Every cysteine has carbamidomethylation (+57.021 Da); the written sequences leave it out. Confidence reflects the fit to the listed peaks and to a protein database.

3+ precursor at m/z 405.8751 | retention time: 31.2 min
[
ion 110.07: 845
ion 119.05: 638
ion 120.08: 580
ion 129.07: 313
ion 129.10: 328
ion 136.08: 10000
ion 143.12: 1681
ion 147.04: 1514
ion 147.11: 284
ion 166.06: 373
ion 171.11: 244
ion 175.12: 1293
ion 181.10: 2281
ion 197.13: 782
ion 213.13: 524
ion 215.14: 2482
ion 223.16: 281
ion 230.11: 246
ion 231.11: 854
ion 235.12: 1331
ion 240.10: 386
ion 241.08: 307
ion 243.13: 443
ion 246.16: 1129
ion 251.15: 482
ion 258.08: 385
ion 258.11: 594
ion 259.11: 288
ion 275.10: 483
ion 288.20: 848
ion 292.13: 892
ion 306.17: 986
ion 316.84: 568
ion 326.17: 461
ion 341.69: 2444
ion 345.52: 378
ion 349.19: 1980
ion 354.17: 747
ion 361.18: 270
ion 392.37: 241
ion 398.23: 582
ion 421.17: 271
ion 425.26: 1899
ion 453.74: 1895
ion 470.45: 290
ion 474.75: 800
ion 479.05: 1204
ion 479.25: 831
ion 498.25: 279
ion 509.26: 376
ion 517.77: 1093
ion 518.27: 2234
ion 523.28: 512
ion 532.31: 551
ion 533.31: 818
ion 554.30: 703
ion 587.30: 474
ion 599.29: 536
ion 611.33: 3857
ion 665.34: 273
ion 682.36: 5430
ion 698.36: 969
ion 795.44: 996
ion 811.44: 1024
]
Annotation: 175.12 -> y1 | 288.20 -> y2 | 425.26 -> y3 | 213.13 -> y3²⁺ | 554.30 -> y4 | 611.33 -> y5 | 306.17 -> y5²⁺ | 682.36 -> y6 | 341.69 -> y6²⁺ | 795.44 -> y7 | 398.23 -> y7²⁺ | 292.13 -> b2 | 421.17 -> b3 | 665.34 -> y6-NH3 | 453.74 -> y8-H2O²⁺ | 517.77 -> y9-H2O²⁺ | 518.27 -> y9-NH3²⁺ | 275.10 -> b2-NH3 | 129.07 -> internal AG | 215.14 -> internal EI-CO | 223.16 -> internal HL-CO | 230.11 -> internal QE-CO | 240.10 -> internal QE-H2O | 243.13 -> internal EI | 251.15 -> internal HL | 258.11 -> internal QE | 110.07 -> imm H | 136.08 -> imm Y
Candidates, best first:
1. YQEIAGEHLR (99%)
Modifications: none | Intensity explained: 62% | Cleavages seen: 8 of 9

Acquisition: Sample source (organism): Homo sapiens. Peptides were fragmented with HCD.